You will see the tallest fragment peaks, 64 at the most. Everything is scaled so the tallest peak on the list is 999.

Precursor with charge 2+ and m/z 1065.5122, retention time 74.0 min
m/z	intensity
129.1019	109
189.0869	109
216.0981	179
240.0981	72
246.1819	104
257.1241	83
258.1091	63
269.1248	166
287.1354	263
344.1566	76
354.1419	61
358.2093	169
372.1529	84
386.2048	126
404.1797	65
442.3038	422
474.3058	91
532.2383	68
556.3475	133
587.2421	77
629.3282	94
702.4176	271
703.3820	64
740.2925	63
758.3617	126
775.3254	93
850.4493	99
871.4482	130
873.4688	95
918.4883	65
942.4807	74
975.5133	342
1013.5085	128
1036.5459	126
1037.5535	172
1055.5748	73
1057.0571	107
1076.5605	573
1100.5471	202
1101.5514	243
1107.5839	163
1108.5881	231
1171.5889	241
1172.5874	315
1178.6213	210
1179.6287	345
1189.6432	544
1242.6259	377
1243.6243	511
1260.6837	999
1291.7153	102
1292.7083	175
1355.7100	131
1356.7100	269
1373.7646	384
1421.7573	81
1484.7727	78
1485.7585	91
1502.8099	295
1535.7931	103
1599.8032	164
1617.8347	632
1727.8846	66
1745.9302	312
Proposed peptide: STSQQNEIAASYFM[Oxidation]NPVVK
P(correct): 99%
Molecular formula: C92H144N24O32S
Monoisotopic mass: 2129.0099 Da
Precursor mass error: -0.0 ppm
Bonds covered: 13 of 18
Source protein: Uncharacterized protein (TGME49_217510, S8G8Y2)
Residues: 22-40
Measured neutral mass: 2129.010 Da
Residues whose order the peaks leave open: S1-T2, S3-Q4, N6-E7, P16-V17, V18-K19
Matched peaks: y11 13C 1243.6243 | y4 442.3038 | y11 1242.6259 | y10 13C 1172.5874 | y9 13C 1101.5514 | y10 1171.5889 | y11-CH4SO 1178.6213 | y9 1100.5471 | y10-CH4SO 1107.5839 | y5 556.3475 | y12 1355.7100 | y8 1013.5085 | y9-CH4SO 1036.5459 | b2 189.0869 | y1-H2O 129.1019 | y2 246.1819 | y12-CH4SO 1291.7153 | y7 850.4493 | b7 775.3254 | b5 532.2383 | b4 404.1797 | y6 703.3820 | b3-H2O 258.1091
Probable second peptide in the scan: ATNVKDEIALTGTDVELVSR (2+, m/z 1066.07): b3 287.1354 | b4 386.2048 | y4 474.3058 | b6 629.3282 | y6 702.4176 | y8 918.4883 | y9 975.5133 | b10 1055.5748 | y10 1076.5605 | y11 1189.6432 | y12 1260.6837 | y13 1373.7646 | y14 1502.8099 | y15 1617.8347 | y16 1745.9302

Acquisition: organism=Toxoplasma gondii ME49. Digestion protease: trypsin. Acquired on Orbitrap Eclipse.